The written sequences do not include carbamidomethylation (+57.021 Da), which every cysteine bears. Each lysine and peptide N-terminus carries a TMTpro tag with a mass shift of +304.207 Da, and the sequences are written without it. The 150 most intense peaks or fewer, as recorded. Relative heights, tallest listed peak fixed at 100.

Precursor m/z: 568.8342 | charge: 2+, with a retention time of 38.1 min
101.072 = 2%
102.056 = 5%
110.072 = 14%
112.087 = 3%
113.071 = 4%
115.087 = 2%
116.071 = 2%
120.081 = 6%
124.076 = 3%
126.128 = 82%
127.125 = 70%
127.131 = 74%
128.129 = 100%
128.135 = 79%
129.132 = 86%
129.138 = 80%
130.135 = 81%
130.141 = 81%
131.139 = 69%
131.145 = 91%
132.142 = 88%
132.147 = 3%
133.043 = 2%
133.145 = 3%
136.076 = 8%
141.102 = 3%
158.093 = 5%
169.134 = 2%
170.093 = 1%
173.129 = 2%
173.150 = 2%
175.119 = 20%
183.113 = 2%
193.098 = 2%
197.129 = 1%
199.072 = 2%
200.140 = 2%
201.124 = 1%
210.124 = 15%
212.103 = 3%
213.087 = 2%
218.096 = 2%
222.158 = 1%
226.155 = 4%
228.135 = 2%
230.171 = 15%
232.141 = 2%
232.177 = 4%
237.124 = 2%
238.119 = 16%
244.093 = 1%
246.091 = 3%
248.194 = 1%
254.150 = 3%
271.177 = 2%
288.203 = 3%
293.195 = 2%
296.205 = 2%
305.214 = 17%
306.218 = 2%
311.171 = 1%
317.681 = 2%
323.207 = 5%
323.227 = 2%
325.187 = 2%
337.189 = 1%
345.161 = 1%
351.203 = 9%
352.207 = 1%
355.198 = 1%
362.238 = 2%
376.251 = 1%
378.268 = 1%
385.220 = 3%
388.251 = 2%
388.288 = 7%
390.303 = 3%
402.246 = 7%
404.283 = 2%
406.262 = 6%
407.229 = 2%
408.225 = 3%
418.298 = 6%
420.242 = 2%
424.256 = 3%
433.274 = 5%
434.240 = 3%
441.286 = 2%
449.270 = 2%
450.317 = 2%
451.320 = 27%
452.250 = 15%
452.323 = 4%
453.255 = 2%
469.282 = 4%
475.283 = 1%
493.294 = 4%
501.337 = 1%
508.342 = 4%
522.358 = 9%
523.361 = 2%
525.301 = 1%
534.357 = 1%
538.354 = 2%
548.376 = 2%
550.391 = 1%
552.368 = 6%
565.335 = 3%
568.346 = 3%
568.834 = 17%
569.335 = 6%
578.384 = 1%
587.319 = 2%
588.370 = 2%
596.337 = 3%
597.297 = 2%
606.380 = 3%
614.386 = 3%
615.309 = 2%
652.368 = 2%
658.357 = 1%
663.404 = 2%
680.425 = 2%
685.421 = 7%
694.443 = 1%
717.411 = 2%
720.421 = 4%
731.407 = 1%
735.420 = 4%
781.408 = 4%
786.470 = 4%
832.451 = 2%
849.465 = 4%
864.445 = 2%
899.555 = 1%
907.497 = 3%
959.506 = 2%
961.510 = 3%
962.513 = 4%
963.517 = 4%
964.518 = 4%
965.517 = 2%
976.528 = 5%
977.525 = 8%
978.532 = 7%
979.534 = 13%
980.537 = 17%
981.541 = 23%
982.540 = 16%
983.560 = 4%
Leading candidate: TSIENLR - 0.90
Modifications: only the fixed ones; Monoisotopic mass: 1135.6522 Da; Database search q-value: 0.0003; Measured neutral mass: 1135.654 Da
Explained peaks: immonium E 102.056; immonium R-NH3 112.087; reporter ion 126.128; reporter ion 127.125; reporter ion 127.131; reporter ion 128.129; reporter ion 128.135; reporter ion 129.132; reporter ion 129.138; reporter ion 130.135; reporter ion 130.141; reporter ion 131.139; reporter ion 131.145; reporter ion 132.142; reporter ion 132.147; reporter ion 133.145; y1-NH3 158.093; y1 175.119; y2-NH3 271.177; y2 288.203; intact tag 305.214; intact tag isotope 306.218; a1 378.268; y3-NH3 385.220; y3 402.246; b1 406.262; b2-H2O 475.283; b2 493.294; parent²⁺ 568.834; parent²⁺ isotope 569.335; a3 578.384; b3-H2O 588.370; b3 606.380; b4-H2O 717.411; y6 731.407; b4 735.420; b5 849.465

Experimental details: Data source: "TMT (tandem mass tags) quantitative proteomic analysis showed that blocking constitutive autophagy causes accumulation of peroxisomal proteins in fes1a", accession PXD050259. In terms of species, the sample is from Arabidopsis thaliana. Sample details: material: seedlings; medium: MS solid medium. Digestion was done with trypsin. Spectra were recorded on Q Exactive HF using HCD fragmentation.